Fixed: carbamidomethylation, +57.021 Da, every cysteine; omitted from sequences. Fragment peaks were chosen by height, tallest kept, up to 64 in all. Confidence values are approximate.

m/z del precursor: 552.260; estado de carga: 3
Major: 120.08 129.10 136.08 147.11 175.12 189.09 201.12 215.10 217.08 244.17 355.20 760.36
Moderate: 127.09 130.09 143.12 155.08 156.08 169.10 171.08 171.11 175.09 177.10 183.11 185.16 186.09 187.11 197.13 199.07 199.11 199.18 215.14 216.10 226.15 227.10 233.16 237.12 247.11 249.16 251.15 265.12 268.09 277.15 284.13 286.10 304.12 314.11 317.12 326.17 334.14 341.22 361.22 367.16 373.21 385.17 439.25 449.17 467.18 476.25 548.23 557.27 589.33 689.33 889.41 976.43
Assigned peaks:
147.11 → y(1)
244.17 → y(2)
373.21 → y(3)
187.11 → y(3)^2+
689.33 → y(5)
760.36 → y(6)
889.41 → y(7)
976.43 → y(8)
215.10 → b(2)
129.10 → y(1)-18
130.09 → y(1)-17
226.15 → y(2)-18
355.20 → y(3)-18
557.27 → y(4)-18
284.13 → b(3)-18
385.17 → b(4)-18
548.23 → b(5)-18
171.08 → int(ST-18)
183.11 → int(LS-18)
186.09 → int(AN)
189.09 → int(ST)
199.07 → int(SE-18)
199.11 → int(EP-28)
201.12 → int(LS)
217.08 → int(SE)
227.10 → int(EP)
237.12 → int(TY-28)
247.11 → int(TY-18)
249.16 → int(YL-28)
265.12 → int(TY)
277.15 → int(YL)
286.10 → int(DST-18)
304.12 → int(DST)
317.12 → int(NW(ox))
467.18 → int(DSTY)
136.08 → imm Y
Interpretation: VDSTYLSEANW(ox)EPK 75%

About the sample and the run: The study covers Caenorhabditis elegans and Homo sapiens. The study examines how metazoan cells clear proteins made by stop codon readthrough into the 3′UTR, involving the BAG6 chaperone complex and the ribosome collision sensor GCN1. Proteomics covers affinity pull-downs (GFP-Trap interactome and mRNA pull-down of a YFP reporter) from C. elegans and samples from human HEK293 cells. The proteins were cleaved with trypsin. Run on Q Exactive HF, fragmented with HCD.